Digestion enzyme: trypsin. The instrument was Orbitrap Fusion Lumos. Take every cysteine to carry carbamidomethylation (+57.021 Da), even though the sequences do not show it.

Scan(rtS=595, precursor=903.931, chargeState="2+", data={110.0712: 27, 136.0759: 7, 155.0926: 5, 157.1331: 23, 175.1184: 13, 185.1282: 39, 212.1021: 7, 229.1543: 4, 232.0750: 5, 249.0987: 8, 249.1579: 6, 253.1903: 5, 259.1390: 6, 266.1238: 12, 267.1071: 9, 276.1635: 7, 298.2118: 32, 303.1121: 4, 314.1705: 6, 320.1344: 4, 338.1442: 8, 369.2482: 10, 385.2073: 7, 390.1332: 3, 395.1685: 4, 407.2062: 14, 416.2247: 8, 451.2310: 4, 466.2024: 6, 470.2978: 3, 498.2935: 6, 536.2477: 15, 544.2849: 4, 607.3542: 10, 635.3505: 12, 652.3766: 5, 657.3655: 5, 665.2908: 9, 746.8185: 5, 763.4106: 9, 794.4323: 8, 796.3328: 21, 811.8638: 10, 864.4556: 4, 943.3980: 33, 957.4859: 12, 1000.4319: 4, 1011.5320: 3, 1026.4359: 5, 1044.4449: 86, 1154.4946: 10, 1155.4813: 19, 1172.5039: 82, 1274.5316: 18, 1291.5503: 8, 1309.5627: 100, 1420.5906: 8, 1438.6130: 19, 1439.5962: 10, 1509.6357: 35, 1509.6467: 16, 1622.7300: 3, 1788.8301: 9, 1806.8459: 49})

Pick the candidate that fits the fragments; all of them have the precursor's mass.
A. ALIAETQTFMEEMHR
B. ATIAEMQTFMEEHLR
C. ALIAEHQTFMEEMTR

(C)

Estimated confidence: 99%
Assignments: {"Imm-H": 110.0712, "a2+": 157.1331, "y1+": 175.1184, "b2+": 185.1282, "int EH-H2O": 249.0987, "y2-NH3+": 259.1390, "int HQ": 266.1238, "int EH": 267.1071, "y2+": 276.1635, "b3+": 298.2118, "int IAE": 314.1705, "int AEH-H2O": 320.1344, "int AEH": 338.1442, "b4+": 369.2482, "int MEE": 390.1332, "int EHQ": 395.1685, "y3+": 407.2062, "int IAEH": 451.2310, "int AEHQ": 466.2024, "a5+": 470.2978, "b5+": 498.2935, "y4+": 536.2477, "a6+": 607.3542, "b6+": 635.3505, "y5+": 665.2908, "y12-NH3++": 746.8185, "b7+": 763.4106, "y6+": 796.3328, "y13++": 811.8638, "b8+": 864.4556, "y7+": 943.3980, "b9+": 1011.5320, "y8-H2O+": 1026.4359, "y8+": 1044.4449, "y9-H2O+": 1154.4946, "y9-NH3+": 1155.4813, "y9+": 1172.5039, "y10-H2O+": 1291.5503, "y10+": 1309.5627, "y11-H2O+": 1420.5906, "y11+": 1438.6130, "y12+": 1509.6467, "y13+": 1622.7300, "precursor+": 1806.8459}